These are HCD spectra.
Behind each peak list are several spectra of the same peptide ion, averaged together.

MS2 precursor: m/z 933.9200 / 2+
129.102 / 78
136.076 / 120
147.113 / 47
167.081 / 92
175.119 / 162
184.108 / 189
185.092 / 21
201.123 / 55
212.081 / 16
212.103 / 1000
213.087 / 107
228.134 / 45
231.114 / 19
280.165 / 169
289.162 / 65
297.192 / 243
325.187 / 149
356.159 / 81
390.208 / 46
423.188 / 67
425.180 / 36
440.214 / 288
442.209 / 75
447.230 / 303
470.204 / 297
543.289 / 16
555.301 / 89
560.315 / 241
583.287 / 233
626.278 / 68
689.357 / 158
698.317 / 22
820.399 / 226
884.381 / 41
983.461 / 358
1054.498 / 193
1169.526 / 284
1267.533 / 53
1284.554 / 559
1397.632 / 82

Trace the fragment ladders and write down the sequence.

The neutral mass of the precursor (m/z 933.9200, 2+) is 1865.825 Da.

From the C-terminus, the y series, with water plus one proton (19.018) as its origin:
y1 175.119: +156.101 = R
y2 289.162: +114.043 = N
y3 390.208: +101.046 = T
y4 447.230: +57.022 = G
y5 560.315: +113.085 = L/I
y6 689.357: +129.042 = E
y7 820.399: +131.042 = M
y8 983.461: +163.062 = Y
y9 1054.498: +71.037 = A
y10 1169.526: +115.028 = maybe D
y11 1284.554: +115.028 = D
y12 1397.632: +113.078 = L/I
What is left from the last y ion to MH+: 469.20 = a stretch that the mass alone does not identify

b series, N-terminal end first, starting from the mass of a proton (1.007):
b 356.159: +355.152 = a stretch that the mass alone does not identify
b 470.204: +114.045 = N
b 583.287: +113.083 = L/I
b 698.317: +115.030 = D
b 884.381: +186.064 = perhaps W, or A + D, or E + G (order unknown)

Sequence with mass gaps: {355.152}NLD{115.028}AYMELGTNR. Leu and Ile weigh the same, so both are written L.

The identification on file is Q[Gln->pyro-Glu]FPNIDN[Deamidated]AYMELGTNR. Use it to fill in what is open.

355.152: Q[Gln->pyro-Glu]FP, 355.153 by calculation
115.028: N[Deamidated], 115.027 by calculation
Total: 1865.825 Da calculated, 1865.825 Da from the precursor.

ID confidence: very strong
Interpreted peaks: imm. Y 136.076, y1 175.119, internal PN-CO 184.108, internal PN 212.103, internal NI 228.134, a2 231.114, y2 289.162, internal PNI 325.187, b3 356.159, y3 390.208, internal PNID 440.214, a4 442.209, y4 447.230, b4 470.204, y5-NH3 543.289, y5 560.315, b5 583.287, internal PNIDN[Deamidated]A 626.278, y6 689.357, b6 698.317, y7 820.399, b8 884.381, y8 983.461, y9 1054.498, y10 1169.526, y11-NH3 1267.533, y11 1284.554, y12 1397.632